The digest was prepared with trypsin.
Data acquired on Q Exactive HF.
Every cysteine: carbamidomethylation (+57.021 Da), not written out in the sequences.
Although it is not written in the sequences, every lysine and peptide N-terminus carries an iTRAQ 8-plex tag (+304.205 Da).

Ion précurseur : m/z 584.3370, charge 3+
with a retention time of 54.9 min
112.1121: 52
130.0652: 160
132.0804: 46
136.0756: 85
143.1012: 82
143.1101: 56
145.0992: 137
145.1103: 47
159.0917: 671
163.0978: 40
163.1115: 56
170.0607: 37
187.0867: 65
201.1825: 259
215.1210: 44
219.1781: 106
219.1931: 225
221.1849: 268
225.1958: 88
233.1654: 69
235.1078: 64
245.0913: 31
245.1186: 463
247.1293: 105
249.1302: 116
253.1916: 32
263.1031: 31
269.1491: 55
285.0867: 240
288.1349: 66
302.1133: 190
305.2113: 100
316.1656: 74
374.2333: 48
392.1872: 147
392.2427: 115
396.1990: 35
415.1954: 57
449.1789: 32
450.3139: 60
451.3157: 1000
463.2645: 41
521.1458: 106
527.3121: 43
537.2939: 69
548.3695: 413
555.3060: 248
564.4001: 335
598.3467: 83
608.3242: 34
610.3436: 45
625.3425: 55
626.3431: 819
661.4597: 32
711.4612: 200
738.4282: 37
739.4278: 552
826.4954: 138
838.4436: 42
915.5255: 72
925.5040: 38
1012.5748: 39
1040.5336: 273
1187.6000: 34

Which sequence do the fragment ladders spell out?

The neutral mass of the precursor (m/z 584.3370, 3+) is 1749.989 Da.

The y-ion series, read from the C-terminus, with a start of 19.018 (water plus a proton):
y1 451.3157: +432.2979 = K(+304.21)
y2 564.4001: +113.0844 = L/I
y3 711.4612: +147.0611 = F
y4 826.4954: +115.0342 = D
y5 1012.5748: +186.0794 = W
Remaining mass between the last y ion and MH+: 738.42 = an unassigned stretch

Series: b; read from: N-terminus; start: a proton (1.007):
b1 392.2427: +391.2354 = S with the terminal +304.21
b2 555.3060: +163.0633 = Y
b3 626.3431: +71.0371 = A
b4 739.4278: +113.0847 = L/I
b5 925.5040: +186.0762 = W
b6 1040.5336: +115.0296 = D
b7 1187.6000: +147.0664 = F
Beyond the last b ion, up to the whole peptide (MH+, less water): 545.39 = a gap that fits K(+304.21) + L/I (order open)

The sequence assigned to this spectrum is SYAIWDFIK, and its computed mass is 1749.992 Da. The ladders do not distinguish L from I.

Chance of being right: 99%
Annotated peaks: 136.0756 is Imm-Y | 159.0917 is Imm-W | 235.1078 is internal YA | 263.1031 is internal DF | 302.1133 is internal WD | 305.2113 is tag ion | 392.2427 is b1 | 415.1954 is internal IWD | 449.1789 is internal WDF | 451.3157 is y1 | 527.3121 is a2 | 537.2939 is b2-H2O | 555.3060 is b2 | 564.4001 is y2 | 598.3467 is a3 | 626.3431 is b3 | 711.4612 is y3 | 739.4278 is b4 | 826.4954 is y4 | 925.5040 is b5 | 1012.5748 is y5 | 1040.5336 is b6 | 1187.6000 is b7